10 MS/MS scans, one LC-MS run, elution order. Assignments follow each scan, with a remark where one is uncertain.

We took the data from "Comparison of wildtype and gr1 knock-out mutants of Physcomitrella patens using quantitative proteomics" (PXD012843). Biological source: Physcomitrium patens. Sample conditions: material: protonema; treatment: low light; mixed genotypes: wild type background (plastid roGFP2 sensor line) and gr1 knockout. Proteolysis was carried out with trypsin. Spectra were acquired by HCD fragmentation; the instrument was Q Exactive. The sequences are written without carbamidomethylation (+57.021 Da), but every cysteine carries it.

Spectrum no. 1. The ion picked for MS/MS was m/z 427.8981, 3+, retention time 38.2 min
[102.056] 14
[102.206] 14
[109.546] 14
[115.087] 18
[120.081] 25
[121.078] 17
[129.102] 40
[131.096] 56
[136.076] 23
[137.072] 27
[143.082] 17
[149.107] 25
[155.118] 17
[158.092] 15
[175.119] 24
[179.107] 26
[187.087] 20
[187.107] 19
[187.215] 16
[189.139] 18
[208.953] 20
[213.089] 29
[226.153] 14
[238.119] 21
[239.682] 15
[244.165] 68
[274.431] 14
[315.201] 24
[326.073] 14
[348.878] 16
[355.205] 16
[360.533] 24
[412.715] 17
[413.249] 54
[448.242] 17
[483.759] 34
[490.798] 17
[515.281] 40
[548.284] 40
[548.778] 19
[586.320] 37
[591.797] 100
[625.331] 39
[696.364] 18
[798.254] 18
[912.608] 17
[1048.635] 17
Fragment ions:
mz,ion
244.165,y2
315.201,y3
515.281,y5
586.320,y6
413.249,b5
625.331,b7
696.364,b8
129.102,y1-18
226.153,y2-18
102.056,imm. E
Top candidate: KAAAAPDAAAEAPK (prob. 0.90)
Mods: none
Elemental formula: C55H92N16O19
Theoretical neutral mass: 1280.6725 Da
Error: +0.0 ppm
Matched intensity: 29%
Cleavages seen: 6 of 13
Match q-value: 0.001
Stretches of unproven order: K1-A5, P6-D7, A10-E11, P13-K14

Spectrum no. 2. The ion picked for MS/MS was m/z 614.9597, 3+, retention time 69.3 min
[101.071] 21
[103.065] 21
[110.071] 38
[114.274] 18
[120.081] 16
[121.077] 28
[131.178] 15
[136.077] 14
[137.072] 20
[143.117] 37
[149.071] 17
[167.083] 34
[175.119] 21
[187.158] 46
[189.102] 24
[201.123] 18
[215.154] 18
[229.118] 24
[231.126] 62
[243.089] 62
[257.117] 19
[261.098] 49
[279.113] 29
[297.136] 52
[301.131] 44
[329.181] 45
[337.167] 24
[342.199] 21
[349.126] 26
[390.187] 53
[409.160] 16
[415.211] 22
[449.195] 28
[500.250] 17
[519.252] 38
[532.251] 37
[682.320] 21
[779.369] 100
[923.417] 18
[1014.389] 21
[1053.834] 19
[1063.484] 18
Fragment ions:
mz,ion
175.119,y1
519.252,y5
682.320,y6
779.369,y7
390.187,y7^2+
532.251,b10^2+
143.117,a2
110.071,imm. H
136.077,imm. Y
Top candidate: GLGM(ox)HVISHDPYASADR with an M+1 precursor (prob. 0.80); something else (prob. 0.20)

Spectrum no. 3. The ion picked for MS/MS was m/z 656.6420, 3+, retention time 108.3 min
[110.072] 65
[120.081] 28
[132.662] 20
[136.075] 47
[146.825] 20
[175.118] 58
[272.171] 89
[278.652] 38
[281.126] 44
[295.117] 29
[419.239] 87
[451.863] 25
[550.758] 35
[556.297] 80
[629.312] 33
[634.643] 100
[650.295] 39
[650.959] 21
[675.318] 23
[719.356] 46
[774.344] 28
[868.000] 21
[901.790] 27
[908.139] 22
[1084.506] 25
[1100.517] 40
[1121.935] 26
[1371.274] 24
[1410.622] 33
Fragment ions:
mz,ion
175.118,y1
272.171,y2
419.239,y3
556.297,y4
278.652,y4^2+
719.356,y5
1100.517,b10
550.758,b10^2+
650.295,prec-17^3+
110.072,imm. H
120.081,imm. F
136.075,imm. Y
Top candidate: FERPNLGGNDM(ox)YHFPR with an M+2 precursor (prob. 0.90)
Mods: oxidation on M11
Elemental formula: C87H124N26O25S
Theoretical neutral mass: 1964.8952 Da
Matched intensity: 56%
Cleavages seen: 6 of 15
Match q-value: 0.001
Stretches of unproven order: F1-D10

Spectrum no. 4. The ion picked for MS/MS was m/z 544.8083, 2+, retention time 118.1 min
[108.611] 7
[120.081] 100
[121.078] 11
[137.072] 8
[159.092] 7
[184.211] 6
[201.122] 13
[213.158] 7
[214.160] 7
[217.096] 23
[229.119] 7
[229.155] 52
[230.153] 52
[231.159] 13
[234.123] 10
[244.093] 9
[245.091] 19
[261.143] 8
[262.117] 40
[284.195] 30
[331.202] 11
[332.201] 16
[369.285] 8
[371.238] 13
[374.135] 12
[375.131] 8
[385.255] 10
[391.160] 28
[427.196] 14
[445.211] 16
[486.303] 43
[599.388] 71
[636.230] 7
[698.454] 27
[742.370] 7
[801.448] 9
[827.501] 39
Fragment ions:
mz,ion
229.155,y2
385.255,y3
486.303,y4
599.388,y5
698.454,y6
827.501,y7
262.117,b2
391.160,b3
245.091,b2-17
374.135,b3-17
234.123,a2
201.122,internal EV-28
213.158,internal VI
229.119,internal EV
244.093,internal NE
371.238,internal ITR
120.081,imm. F
Top candidate: FNEVITRPL (prob. 0.99)
Mods: none
Elemental formula: C50H81N13O14
Theoretical neutral mass: 1087.6026 Da
Error: -0.5 ppm
Matched intensity: 65%
Cleavages seen: 6 of 8
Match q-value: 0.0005
Stretches of unproven order: F1-N2, P8-L9

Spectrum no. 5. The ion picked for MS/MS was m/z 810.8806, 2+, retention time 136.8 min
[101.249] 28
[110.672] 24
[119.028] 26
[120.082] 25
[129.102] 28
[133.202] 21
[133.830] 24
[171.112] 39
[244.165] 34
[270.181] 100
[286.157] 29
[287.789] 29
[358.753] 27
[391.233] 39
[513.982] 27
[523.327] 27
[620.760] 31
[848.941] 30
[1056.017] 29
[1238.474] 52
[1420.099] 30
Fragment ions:
mz,ion
244.165,y2
391.233,y3
171.112,b2
270.181,b3
129.102,y1-18
120.082,imm. F
Top candidate: IGVLGEDDDGEEFPK with an M+1 precursor (prob. 0.85); something else (prob. 0.15)
Mods: none
Elemental formula: C70H106N16O28
Theoretical neutral mass: 1618.7362 Da
Matched intensity: 38%
Cleavages seen: 4 of 14
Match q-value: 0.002
Stretches of unproven order: I1-G2, L4-E12, P14-K15

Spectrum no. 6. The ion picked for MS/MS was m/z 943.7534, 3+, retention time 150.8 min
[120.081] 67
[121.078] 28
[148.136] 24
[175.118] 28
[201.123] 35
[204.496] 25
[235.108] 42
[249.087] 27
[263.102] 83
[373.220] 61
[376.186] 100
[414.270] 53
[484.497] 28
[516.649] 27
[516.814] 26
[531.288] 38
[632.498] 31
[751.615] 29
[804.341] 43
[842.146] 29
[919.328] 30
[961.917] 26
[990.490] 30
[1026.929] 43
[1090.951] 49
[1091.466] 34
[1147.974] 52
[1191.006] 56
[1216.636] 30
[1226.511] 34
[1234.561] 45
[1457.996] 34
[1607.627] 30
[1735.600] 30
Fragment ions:
mz,ion
175.118,y1
373.220,y3
531.288,y5
990.490,y9
1234.561,y11
804.341,y14^2+
961.917,y17^2+
1090.951,y19^2+
1191.006,y21^2+
1226.511,y22^2+
263.102,b2
376.186,b3
235.108,a2
201.123,internal SL
120.081,imm. F
Top candidate: FDLASLEEDSIEDEEDDESKGTPTR with an M+2 precursor (prob. 0.90)
Mods: none
Elemental formula: C116H179N29O53
Theoretical neutral mass: 2826.2203 Da
Matched intensity: 55%
Cleavages seen: 11 of 24
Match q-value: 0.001
Stretches of unproven order: F1-D2, S5-L6, D9-I11, E12-E14, E15-D16, D17-K20, G21-T22, P23-T24

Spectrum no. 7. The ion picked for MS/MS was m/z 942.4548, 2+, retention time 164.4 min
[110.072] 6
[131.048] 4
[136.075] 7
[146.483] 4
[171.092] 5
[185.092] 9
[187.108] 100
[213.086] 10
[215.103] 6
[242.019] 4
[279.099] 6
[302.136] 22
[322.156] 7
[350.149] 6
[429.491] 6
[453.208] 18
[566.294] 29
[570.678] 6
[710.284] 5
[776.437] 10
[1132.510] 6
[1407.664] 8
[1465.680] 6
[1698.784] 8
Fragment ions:
mz,ion
187.108,y2
302.136,y3
453.208,b4
566.294,b5
776.437,b7
1465.680,b13-18
185.092,internal DP-28
213.086,internal DP
215.103,internal DV
279.099,internal YD
110.072,imm. H
136.075,imm. Y
Top candidate: DSIHIPIYDVDQSVDPA (prob. 0.90)
Mods: none
Elemental formula: C83H126N20O30
Theoretical neutral mass: 1882.8949 Da
Error: +0.1 ppm
Matched intensity: 76%
Cleavages seen: 5 of 16
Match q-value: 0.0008
Stretches of unproven order: D1-H4, P6-I7, Y8-V14, P16-A17

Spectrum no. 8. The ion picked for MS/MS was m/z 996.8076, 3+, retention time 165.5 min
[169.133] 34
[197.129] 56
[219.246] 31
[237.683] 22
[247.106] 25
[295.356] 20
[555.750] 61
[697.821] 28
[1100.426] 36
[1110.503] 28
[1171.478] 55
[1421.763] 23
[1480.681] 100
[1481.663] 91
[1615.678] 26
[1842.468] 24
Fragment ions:
mz,ion
1100.426,y9
1171.478,y10
1480.681,y13
1110.503,b10
555.750,b10^2+
697.821,b13^2+
169.133,internal PV-28
197.129,internal PV
Top candidate: TDHQPIM(ox)EAALGNIPVIAFCDTDSPMK with an M+1 precursor (prob. 0.60); something else (prob. 0.40)

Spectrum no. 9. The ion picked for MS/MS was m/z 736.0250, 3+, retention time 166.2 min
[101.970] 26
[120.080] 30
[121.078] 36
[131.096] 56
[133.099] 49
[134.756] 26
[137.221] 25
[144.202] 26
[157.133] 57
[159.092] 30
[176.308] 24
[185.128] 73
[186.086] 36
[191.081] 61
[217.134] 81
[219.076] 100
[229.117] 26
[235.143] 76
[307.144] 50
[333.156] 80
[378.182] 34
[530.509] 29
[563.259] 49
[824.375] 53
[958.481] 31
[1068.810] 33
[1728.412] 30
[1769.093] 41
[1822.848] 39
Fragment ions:
mz,ion
307.144,y2
378.182,y3
563.259,y5
824.375,y7
185.128,b2
157.133,a2
333.156,internal FNA
120.080,imm. F
159.092,imm. W
Top candidate: ALVEQWLEVEGQNFNAACK (prob. 0.90)
Mods: only the fixed ones
Elemental formula: C97H148N26O31S
Theoretical neutral mass: 2205.0525 Da
Error: +0.3 ppm
Matched intensity: 35%
Cleavages seen: 5 of 18
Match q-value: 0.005
Stretches of unproven order: A1-L2, V3-Q12, N13-F14, N15-A16, C18-K19

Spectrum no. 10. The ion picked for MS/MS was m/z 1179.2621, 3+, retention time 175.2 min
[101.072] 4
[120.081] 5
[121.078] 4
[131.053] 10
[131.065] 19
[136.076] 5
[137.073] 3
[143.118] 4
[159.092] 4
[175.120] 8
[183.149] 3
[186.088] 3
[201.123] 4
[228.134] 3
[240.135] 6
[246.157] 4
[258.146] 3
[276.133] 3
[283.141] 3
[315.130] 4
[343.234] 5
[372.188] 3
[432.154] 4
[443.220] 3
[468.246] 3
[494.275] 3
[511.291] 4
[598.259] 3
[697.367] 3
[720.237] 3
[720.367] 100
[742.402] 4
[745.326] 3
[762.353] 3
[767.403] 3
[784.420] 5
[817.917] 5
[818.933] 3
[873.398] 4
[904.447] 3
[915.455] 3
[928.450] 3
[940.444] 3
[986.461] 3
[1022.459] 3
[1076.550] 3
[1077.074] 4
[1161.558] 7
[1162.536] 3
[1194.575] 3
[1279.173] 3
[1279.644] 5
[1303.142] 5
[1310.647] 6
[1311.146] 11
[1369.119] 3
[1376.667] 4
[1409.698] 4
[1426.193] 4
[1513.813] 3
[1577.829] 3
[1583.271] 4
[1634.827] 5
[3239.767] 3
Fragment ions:
mz,ion
175.120,y1
246.157,y2
742.402,y6
1409.698,y13
1577.829,y15
1634.827,y16
817.917,y16^2+
1076.550,y20^2+
1311.146,y24^2+
1376.667,y25^2+
1426.193,y26^2+
1583.271,y29^2+
201.123,b2
258.146,b3
784.420,b8
915.455,b9
1513.813,y15-64
240.135,b3-18
468.246,b5-17
767.403,b8-17
283.141,internal GPAG
315.130,internal NAE
372.188,internal SGIN
101.072,imm. Q
120.081,imm. F
159.092,imm. W
Top candidate: ISGINAEVMPGQ(deam)WEFQIGPAGPLEVGDHVM(ox)IAR (prob. 0.70); ISGINAEVMPGQWEFQ(deam)IGPAGPLEVGDHVM(ox)IAR (prob. 0.10); ISGINAEVMPGQWEFQIGPAGPLEVGDHVM(ox)IAR with an M+1 precursor (prob. 0.10)